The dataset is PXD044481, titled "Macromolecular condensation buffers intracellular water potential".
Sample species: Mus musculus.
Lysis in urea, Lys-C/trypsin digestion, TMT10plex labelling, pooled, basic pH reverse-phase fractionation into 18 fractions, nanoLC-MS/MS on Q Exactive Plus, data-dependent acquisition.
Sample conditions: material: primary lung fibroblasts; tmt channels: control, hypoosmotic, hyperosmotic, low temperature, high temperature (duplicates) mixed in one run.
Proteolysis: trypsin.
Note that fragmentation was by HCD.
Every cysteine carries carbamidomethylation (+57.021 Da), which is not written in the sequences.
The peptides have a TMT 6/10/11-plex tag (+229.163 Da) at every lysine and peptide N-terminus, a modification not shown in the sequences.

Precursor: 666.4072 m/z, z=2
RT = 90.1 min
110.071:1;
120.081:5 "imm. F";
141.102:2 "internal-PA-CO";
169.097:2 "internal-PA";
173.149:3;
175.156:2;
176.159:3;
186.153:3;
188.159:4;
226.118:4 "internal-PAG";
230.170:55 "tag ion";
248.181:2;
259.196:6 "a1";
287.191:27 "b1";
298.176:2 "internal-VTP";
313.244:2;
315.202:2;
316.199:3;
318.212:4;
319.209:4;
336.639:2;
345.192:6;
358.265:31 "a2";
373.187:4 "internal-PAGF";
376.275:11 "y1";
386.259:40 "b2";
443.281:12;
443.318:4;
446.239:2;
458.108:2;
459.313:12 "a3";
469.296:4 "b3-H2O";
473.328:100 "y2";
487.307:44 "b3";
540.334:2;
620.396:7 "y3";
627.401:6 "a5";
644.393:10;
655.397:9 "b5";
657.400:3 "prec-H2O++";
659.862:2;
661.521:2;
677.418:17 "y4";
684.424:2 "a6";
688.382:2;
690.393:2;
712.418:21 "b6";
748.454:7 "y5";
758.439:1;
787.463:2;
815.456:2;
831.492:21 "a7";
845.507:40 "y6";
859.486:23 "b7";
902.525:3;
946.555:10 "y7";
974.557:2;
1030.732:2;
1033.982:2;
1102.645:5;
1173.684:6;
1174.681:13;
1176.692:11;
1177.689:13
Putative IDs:
1. GVTPAGFPK (prob. 99%)
Mods: only the fixed ones; Chemical formula: C57[13C]8H104N12[15N]2O15; Theoretical neutral mass: 1330.8015 Da; Precursor error: -1.2 ppm; Explained intensity: 79%; Backbone bonds with an ion: 8 of 8; Source protein: Palladin (Palld, Q9ET54); Organism: Mus musculus; Observed mass: 1330.800 Da